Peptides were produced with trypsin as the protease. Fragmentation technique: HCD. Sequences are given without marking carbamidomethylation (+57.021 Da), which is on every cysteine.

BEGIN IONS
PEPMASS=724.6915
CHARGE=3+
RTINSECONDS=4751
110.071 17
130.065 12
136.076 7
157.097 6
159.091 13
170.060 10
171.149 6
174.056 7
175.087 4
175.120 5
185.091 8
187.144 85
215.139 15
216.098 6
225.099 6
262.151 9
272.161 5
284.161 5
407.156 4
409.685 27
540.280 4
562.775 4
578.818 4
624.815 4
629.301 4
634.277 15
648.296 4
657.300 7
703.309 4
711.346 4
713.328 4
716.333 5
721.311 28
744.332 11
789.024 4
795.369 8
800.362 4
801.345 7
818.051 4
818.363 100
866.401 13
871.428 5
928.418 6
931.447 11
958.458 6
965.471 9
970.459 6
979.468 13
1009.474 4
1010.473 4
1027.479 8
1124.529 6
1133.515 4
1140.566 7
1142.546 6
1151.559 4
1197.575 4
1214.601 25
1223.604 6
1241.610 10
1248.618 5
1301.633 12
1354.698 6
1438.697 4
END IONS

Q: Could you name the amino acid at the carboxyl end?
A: That is arginine (R).

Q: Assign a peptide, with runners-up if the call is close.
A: TIGYEGIHSPSVLPSGGEESR
Confidence: almost certain

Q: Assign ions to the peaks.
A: 818.363 is y_8; 187.144 is a_2; 721.311 is y_7; 409.685 is y_8++; 1214.601 is y_12; 110.071 is Imm-H; 215.139 is b_2; 634.277 is y_6; 979.468 is y_19++; 1301.633 is y_13; 931.447 is y_9; 1241.610 is b_12; 262.151 is y_2; 185.091 is int SP; 136.076 is Imm-Y; 801.345 is y_8-NH3; 970.459 is y_19-H2O++; 1142.546 is b_11; 958.458 is b_9; 1223.604 is b_12-H2O; 225.099 is int HS; 157.097 is int SP-CO; 1354.698 is b_13; 1124.529 is b_11-H2O; 871.428 is b_8; 272.161 is b_3; 175.120 is y_1; 284.161 is int PSV; 407.156 is int GYEG; 1197.575 is y_12-NH3; 562.775 is b_11-H2O++; 1438.697 is y_14